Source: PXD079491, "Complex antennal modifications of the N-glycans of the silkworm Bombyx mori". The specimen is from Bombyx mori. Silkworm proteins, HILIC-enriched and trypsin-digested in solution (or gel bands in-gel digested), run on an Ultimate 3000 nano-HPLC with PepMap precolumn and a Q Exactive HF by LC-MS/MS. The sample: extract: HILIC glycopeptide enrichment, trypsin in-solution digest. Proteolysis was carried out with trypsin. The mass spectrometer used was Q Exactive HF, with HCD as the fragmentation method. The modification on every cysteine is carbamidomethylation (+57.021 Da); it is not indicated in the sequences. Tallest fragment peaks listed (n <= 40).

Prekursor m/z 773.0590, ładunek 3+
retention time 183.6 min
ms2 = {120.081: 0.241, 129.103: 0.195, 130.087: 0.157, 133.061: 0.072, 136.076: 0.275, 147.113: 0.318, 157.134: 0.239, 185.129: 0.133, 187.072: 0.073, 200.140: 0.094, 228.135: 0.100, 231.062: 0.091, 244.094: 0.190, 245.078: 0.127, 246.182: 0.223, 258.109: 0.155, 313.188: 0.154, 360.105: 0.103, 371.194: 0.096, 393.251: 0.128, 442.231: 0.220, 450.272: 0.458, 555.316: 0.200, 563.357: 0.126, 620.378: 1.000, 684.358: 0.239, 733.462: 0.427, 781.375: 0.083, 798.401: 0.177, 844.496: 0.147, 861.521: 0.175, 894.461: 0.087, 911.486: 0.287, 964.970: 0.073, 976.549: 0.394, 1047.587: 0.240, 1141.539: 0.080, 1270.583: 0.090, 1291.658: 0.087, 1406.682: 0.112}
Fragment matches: {"147.113": "y1 +K", "246.182": "y2 +V", "393.251": "y3 +F", "450.272": "y4 +G", "563.357": "y5 +I", "620.378": "y6 +G", "733.462": "y7 +L", "861.521": "y8 +Q", "976.549": "y9 +D", "1047.587": "y10 +A", "1291.658": "y12 +DE", "1406.682": "y13 +D", "185.129": "b2 +AL", "313.188": "b3 +Q", "442.231": "b4 +E", "555.316": "b5 +L", "684.358": "b6 +E", "798.401": "b7 +N", "911.486": "b8 +I", "1141.539": "b10 +DD", "1270.583": "b11 +E", "129.103": "y1-H2O", "130.087": "y1-NH3", "844.496": "y8-NH3", "781.375": "b7-NH3", "894.461": "b8-NH3", "157.134": "a2", "187.072": "AD internal", "200.140": "NI-CO internal", "228.135": "NI internal", "231.062": "DD internal", "244.094": "EN internal", "245.078": "DE internal", "258.109": "QE internal", "360.105": "DDE internal", "371.194": "LQE internal", "120.081": "imm F"}
Suggested sequence: ALQELENIDDEADQLGIGFVK
Probability correct: 99%
Other contenders: none close
PTMs: none; Mass error: +2.9 ppm; Matched intensity: 95%; Bond coverage: 19 of 20; Precursor neutral mass: 2316.155 Da; Residues whose order the peaks leave open: A1-L2